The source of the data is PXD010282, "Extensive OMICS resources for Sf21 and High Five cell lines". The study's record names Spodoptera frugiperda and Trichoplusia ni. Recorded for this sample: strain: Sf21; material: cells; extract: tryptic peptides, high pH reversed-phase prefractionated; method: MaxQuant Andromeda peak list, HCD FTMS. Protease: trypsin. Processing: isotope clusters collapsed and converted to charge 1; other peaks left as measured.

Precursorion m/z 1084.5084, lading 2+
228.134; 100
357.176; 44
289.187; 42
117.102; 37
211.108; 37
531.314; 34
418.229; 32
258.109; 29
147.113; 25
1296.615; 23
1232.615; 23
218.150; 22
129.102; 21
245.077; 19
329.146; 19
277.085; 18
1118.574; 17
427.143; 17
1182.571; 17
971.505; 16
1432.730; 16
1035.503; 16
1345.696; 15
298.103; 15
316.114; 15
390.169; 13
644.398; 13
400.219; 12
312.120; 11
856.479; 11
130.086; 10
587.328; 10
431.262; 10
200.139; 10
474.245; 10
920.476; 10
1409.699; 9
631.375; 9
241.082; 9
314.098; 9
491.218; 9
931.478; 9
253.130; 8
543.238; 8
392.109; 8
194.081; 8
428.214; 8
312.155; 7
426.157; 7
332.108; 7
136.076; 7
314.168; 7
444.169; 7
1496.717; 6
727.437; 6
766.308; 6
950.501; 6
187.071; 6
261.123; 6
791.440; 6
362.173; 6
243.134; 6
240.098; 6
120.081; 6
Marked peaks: 120.081 [imm F], 129.102 [y(1)-H2O], 130.086 [y(1)-NH3], 147.113 [y(1)], 187.071 [int AD], 200.139 [a(2)], 211.108 [b(2)-NH3], 218.150 [y(2)], 228.134 [b(2)], 240.098 [int QE-H2O], 243.134 [int LE], 245.077 [int DE], 258.109 [int QE], 277.085 [int EM[Oxidation]], 289.187 [y(3)], 298.103 [int EAD-H2O], 314.098 [int DES-H2O], 316.114 [int EAD], 329.146 [int QEA], 332.108 [int DES], 357.176 [b(3)], 390.169 [int EM[Oxidation]I], 392.109 [int DEM[Oxidation]], 400.219 [y(4)-H2O], 418.229 [y(4)], 428.214 [b(4)], 531.314 [y(5)], 543.238 [b(5)], 644.398 [y(6)], 727.437 [y(7)-CH4SO], 791.440 [y(7)], 856.479 [y(8)-CH4SO], 920.476 [y(8)], 971.505 [y(9)-CH4SO], 1035.503 [y(9)], 1118.574 [y(10)-CH4SO], 1182.571 [y(10)], 1232.615 [y(11)-CH4SO], 1296.615 [y(11)], 1345.696 [y(12)-CH4SO], 1409.699 [y(12)], 1432.730 [y(13)-CH4SO], 1496.717 [y(13)]
Suggested sequence: VQEADESLNFDEM[Oxidation]ILEAAK
Confidence: confident, 99%
Mods: oxidation on M13 | Error: +1.5 ppm | Matched intensity: 79% | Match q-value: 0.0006